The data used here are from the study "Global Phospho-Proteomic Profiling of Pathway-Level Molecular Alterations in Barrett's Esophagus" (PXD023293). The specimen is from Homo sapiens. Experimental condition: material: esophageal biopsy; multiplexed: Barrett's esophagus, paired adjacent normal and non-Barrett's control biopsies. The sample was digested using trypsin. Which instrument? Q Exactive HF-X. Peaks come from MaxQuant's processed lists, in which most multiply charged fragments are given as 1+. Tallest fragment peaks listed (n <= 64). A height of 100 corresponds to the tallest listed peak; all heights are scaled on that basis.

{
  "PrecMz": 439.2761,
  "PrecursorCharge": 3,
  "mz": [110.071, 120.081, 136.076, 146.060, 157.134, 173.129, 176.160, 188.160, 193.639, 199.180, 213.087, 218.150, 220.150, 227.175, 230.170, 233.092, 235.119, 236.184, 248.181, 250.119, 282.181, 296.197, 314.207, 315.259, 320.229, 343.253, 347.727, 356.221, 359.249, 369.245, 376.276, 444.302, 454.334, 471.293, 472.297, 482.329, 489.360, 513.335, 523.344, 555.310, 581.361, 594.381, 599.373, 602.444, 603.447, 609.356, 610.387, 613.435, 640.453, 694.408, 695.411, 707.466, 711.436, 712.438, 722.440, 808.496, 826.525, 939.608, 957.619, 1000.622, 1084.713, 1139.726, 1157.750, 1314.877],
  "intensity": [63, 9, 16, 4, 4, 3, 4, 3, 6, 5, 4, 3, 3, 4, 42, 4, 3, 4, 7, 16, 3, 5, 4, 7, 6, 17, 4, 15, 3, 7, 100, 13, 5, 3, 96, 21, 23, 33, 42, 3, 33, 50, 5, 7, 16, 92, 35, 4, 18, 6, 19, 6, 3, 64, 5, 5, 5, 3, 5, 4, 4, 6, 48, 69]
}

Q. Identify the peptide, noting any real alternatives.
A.
1. [+229.1629]-LEHLAFK[+229.1629]: confident

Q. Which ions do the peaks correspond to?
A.
- 376.276: y1
- 523.344: y2
- 594.381: y3
- 707.466: y4
- 282.181: y5+++
- 343.253: b1
- 472.297: b2
- 609.356: b3
- 722.440: b4
- 359.249: y1-NH3
- 315.259: a1
- 444.302: a2
- 581.361: a3
- 110.071: immonium H
- 120.081: immonium F
- 230.170: intact tag